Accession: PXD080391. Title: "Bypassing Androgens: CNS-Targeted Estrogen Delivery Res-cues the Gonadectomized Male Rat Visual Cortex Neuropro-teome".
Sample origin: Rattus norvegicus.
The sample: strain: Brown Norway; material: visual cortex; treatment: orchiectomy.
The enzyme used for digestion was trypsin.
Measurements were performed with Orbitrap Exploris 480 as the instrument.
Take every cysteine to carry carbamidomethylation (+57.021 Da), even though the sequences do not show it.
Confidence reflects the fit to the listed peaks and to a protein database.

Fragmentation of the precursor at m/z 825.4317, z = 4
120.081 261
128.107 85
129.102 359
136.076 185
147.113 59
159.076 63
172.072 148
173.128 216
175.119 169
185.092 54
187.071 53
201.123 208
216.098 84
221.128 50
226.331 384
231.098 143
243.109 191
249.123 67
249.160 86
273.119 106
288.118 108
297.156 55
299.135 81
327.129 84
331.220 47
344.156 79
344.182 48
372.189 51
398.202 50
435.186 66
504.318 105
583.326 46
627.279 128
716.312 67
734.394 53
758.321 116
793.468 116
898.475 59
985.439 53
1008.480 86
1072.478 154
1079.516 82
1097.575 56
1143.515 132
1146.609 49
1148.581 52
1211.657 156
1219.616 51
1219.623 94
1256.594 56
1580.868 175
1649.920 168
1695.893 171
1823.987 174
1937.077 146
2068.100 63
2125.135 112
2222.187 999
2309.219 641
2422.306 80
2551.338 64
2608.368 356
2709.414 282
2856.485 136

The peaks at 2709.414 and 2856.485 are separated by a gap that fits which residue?
Spacing 147.071 -> phenylalanine (F), residue mass 147.068.

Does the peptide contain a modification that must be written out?
Modifications to report: none.

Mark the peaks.
y1 +R (175.119), y2 +R (331.220), y13 2+ (734.394), y14 +L (1580.868), y15 +D (1695.893), y16 +K (1823.987), y17 +I (1937.077), y18 +M (2068.100), y19 +G (2125.135), y20 +P (2222.187), y21 +S (2309.219), y22 +I (2422.306), y22 2+ (1211.657), y23 +E (2551.338), y24 +G (2608.368), y25 +T (2709.414), y26 +F (2856.485), b2 +VT (201.123), b4 +NG (372.189), y21-NH3 2+ (1146.609), b3-H2O (297.156), a2 (173.128), TG internal (159.076), NG internal (172.072), SP internal (185.092), GE internal (187.071), TN internal (216.098), FT-CO internal (221.128), NGA internal (243.109), FT internal (249.123), TNG internal (273.119), TGE internal (288.118), TNGA internal (344.156), FTGE internal (435.186), immonium F (120.081)

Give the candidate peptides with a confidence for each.
VTNGAFTGEISPGMIKDLGATWVVLGHSERR (prob. 0.99)
Another precursor seems to contribute: IYKVPSTETEALASNLMGM[+15.9949]FEK (3+, m/z 825.74): y1 (147.113), b4 (504.318), y5 (627.279), y6 (758.321), y9 (1072.478), y10 (1143.515), b10 (1148.581), b11 (1219.623), y11 (1256.594)